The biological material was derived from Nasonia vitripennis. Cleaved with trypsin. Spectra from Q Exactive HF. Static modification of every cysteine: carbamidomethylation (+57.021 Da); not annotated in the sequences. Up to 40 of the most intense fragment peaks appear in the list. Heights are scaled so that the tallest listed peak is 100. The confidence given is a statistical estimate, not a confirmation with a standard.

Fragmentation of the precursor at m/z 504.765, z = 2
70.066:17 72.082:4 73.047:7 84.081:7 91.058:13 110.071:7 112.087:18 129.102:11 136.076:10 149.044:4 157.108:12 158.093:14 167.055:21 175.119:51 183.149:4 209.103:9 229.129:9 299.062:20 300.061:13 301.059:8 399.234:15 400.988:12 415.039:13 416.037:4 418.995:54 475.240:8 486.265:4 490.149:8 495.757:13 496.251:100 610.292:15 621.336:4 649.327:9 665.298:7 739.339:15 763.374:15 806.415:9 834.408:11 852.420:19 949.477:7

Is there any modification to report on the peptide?
Negative.

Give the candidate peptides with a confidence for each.
RLESYNAR
Assignment confidence: very high
Alternatives: -

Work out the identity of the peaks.
112.087 → immonium R-NH3
136.076 → immonium Y
157.108 → y1-H2O
158.093 → y1-NH3
175.119 → y1
229.129 → y2-NH3
399.234 → b3
486.265 → b4
495.757 → precursor-H2O(2+)
496.251 → precursor-NH3(2+)
610.292 → y5
621.336 → a5
649.327 → b5
739.339 → y6
763.374 → b6
806.415 → a7
834.408 → b7
852.420 → y7